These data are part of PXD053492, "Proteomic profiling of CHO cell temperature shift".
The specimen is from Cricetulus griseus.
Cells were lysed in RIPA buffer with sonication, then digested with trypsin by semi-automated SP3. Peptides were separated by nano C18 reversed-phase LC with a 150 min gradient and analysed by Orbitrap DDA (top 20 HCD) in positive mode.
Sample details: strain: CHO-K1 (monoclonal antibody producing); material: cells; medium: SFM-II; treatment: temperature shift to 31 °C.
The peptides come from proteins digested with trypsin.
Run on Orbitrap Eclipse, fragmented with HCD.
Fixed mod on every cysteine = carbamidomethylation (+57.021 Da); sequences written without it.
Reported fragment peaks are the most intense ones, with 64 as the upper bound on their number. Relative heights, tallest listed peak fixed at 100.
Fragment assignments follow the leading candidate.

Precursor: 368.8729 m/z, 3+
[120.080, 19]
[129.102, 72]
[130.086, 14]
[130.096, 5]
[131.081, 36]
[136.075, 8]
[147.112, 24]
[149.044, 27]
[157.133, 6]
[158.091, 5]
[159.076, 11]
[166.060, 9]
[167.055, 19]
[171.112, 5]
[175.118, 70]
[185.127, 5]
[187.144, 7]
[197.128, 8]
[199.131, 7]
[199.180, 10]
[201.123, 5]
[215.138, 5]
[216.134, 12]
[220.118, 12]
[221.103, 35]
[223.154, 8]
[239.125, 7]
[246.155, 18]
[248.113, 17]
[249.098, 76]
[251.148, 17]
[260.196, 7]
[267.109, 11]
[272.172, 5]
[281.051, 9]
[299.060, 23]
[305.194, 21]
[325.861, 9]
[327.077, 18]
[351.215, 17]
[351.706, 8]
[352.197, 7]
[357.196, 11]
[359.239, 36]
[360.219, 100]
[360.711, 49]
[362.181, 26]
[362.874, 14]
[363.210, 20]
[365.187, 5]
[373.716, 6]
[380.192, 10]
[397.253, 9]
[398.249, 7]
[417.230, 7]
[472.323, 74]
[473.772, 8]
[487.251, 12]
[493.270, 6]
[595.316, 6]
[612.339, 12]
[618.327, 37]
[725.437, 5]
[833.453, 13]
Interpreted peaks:
m/z 129.10: y1-H2O
m/z 130.09: y1-NH3
m/z 131.08: a2
m/z 147.11: y1
m/z 159.08: b2
m/z 260.20: y2
m/z 362.87: parent-H2O+++
m/z 373.72: y6++
m/z 417.23: y7++
m/z 473.77: y8++
m/z 618.33: y5
m/z 833.45: y7
Leading candidate: SAISKPTCIK
Reliability: 99%
Mods: only the fixed ones; Calculated mass: 1103.6009 Da; Precursor mass error: -3.6 ppm; Matched intensity: 21%; Backbone bonds with an ion: 6 of 9; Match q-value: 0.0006; Residues the ladder does not order: S1-A2, P6-C8